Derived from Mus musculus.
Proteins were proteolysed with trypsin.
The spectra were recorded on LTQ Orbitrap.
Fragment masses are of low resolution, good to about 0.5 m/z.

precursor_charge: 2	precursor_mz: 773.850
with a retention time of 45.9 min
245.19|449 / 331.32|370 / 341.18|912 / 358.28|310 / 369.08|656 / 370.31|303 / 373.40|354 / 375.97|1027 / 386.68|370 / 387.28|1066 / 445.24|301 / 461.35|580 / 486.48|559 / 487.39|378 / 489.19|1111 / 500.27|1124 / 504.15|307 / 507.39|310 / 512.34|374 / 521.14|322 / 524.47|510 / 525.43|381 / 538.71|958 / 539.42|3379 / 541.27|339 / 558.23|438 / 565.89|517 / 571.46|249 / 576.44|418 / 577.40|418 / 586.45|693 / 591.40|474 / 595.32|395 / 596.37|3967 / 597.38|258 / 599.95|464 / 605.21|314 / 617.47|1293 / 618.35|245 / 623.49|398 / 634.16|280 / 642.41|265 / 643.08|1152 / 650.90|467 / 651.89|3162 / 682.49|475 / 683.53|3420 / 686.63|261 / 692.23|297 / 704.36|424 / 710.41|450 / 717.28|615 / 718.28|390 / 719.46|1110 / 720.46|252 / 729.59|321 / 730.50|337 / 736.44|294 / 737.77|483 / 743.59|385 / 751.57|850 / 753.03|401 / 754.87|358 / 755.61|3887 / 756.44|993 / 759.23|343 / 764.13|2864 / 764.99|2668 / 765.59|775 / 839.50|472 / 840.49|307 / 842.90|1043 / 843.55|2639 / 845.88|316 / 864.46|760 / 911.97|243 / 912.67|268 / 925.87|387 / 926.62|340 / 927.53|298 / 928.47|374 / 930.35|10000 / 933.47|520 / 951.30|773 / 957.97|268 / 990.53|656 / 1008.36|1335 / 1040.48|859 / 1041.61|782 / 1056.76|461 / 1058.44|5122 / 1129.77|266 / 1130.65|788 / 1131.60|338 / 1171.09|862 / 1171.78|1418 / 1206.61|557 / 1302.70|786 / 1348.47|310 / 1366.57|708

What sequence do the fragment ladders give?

Precursor m/z 773.850 at 2+ works out to 1545.685 Da neutral mass.

y series, C-terminal end first, starting from the mass of water plus a proton (19.018):
y? 341.18: +322.16 = residues left unassigned
y? 539.42: +198.24 = maybe P + T, or V + V; order not shown
y? 596.37: +56.95 = G
y? 683.53: +87.16 = S
y? 843.55: +160.02 = C(+57.02)
y? 930.35: +86.80 = S
y? 1058.44: +128.09 = K/Q
y? 1171.78: +113.34 = L/I
y? 1302.70: +130.92 = M
The gap from the last y ion to the whole peptide (MH+) is 243.99, which corresponds to maybe D + E, or F + P, or L/I + M, or M(+15.99) + P; order not shown

b fragments, read from the N-terminus, starting with one proton (1.007):
b2 245.19: +244.18 = maybe D + E, or F + P, or L/I + M, or M(+15.99) + P; order not shown
b3 375.97: +130.78 = M
b4 489.19: +113.22 = L/I
b5 617.47: +128.28 = K/Q
b6 704.36: +86.89 = S
b7 864.46: +160.10 = C(+57.02)
b8 951.30: +86.84 = S
b9 1008.36: +57.06 = G
b11 1206.61: +198.25 = maybe P + T, or V + V; order not shown
b12 1366.57: +159.96 = C(+57.02)
Interval from the last b ion to the full peptide (MH+ less H2O): 162.11 = residues left unassigned

Sequence with mass gaps: [gap 244.18]ML(K/Q)SC[Carbamidomethyl]SG[gap 198.25]C[Carbamidomethyl][gap 162.11]. L is written for L/I.

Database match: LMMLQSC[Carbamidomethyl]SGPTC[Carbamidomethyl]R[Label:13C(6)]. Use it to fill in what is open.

244.18: LM, 244.125 by calculation
198.25: PT, 198.100 by calculation
162.11: R[Label:13C(6)], 162.121 by calculation
Calculated mass 1545.687 Da; observed 1545.685 Da.

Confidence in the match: 99%
Interpreted peaks: 245.19 is b2; 341.18 is y2; 358.28 is b3-H2O; 375.97 is b3; 461.35 is a4; 489.19 is b4; 539.42 is y4; 596.37 is y5; 597.38 is y5+i; 617.47 is b5; 618.35 is b5+i; 643.08 is y11-H2O²⁺; 651.89 is y11²⁺; 683.53 is y6; 704.36 is b6; 843.55 is y7; 864.46 is b7; 930.35 is y8; 933.47 is b8-H2O; 951.30 is b8; 990.53 is b9-H2O; 1008.36 is b9; 1040.48 is y9-H2O; 1058.44 is y9; 1171.78 is y10; 1206.61 is b11; 1302.70 is y11; 1348.47 is b12-H2O; 1366.57 is b12